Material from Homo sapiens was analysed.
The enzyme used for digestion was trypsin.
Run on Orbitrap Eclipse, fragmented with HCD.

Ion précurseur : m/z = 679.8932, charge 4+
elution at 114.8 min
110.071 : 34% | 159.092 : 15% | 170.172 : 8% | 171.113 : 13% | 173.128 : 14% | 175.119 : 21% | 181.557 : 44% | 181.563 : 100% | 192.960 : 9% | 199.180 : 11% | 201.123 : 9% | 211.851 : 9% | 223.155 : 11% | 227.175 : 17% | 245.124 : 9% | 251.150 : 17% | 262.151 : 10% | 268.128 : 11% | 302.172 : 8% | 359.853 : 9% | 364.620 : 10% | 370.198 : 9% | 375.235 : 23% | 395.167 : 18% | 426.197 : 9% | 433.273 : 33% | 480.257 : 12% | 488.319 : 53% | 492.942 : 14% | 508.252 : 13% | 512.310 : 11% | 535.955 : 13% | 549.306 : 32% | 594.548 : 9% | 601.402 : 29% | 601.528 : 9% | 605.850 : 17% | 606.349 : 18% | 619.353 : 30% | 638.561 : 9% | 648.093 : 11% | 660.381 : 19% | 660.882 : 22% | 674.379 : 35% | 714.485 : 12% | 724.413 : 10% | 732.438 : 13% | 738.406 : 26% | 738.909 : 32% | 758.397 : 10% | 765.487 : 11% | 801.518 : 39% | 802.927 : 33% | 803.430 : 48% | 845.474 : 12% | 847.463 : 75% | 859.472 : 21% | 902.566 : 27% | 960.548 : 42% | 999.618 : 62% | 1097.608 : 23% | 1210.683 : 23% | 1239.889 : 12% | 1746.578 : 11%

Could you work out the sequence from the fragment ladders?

The precursor m/z of 679.8932 at charge 4+ translates to a neutral mass of 2715.544 Da.

Beginning at water plus a proton (19.018), read the y ions from the C-terminus:
y1 175.119: +156.101 = R
y2 262.151: +87.032 = S
y3 375.235: +113.084 = L/I
y4 488.319: +113.084 = L/I
y5 601.402: +113.083 = L/I
y6 714.485: +113.083 = L/I
y7 801.518: +87.033 = S
y8 902.566: +101.048 = T
y9 999.618: +97.052 = P
How far from the last y ion to MH+? 1716.93 = an unassigned stretch

In the b series, reading runs from the N-terminus and begins at a proton (1.007):
b1 433.273: +432.266 = Q with the terminal +304.21
b2 619.353: +186.080 = W
b3 732.438: +113.085 = L/I
b4 847.463: +115.025 = D
b5 960.548: +113.085 = L/I
b6 1097.608: +137.060 = H
b7 1210.683: +113.075 = L/I

The complement of y 999.618 lies 507.26 from b 1210.683: an unassigned stretch

Sequence with mass gaps: [TMTpro]-QWLDLHL[507.26]PTSLLLLSR. Leu and Ile weigh the same, so both are written L.

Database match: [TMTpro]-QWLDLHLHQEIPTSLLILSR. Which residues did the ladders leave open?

HQEI accounts for the 507.26 gap (calc. 507.244).
The peptide's calculated mass is 2715.540 Da.

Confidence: 0.99
Labelled peaks:
| m/z | ion |
|---|---|
| 847.46 | b4 |
| 999.62 | y9 |
| 488.32 | y4 |
| 803.43 | b10++ 13C |
| 960.55 | b5 |
| 801.52 | y7 |
| 674.38 | b8++ |
| 110.07 | imm H |
| 802.93 | b10++ |
| 433.27 | b1 |
| 738.91 | b9++ 13C |
| 549.31 | b6++ |
| 619.35 | b2 |
| 601.40 | y5 |
| 902.57 | y8 |
| 738.41 | b9++ |
| 1210.68 | b7 |
| 375.24 | y3 |
| 1097.61 | b6 |
| 859.47 | b11++ |
| 175.12 | y1 |
| 395.17 | internal HQE |
| 606.35 | b7++ 13C |
| 605.85 | b7++ |
| 251.15 | internal LH |
| 227.18 | internal LL |
| 159.09 | imm W |
| 173.13 | internal SL-CO |
| 508.25 | internal LHQE |
| 732.44 | b3 |
| 714.49 | y6 |
| 199.18 | internal LL-CO |
| 223.16 | internal LH-CO |
| 512.31 | internal PTSLL |
| 262.15 | y2 |
| 245.12 | y2-NH3 |
| 201.12 | internal SL |
| 302.17 | internal TSL |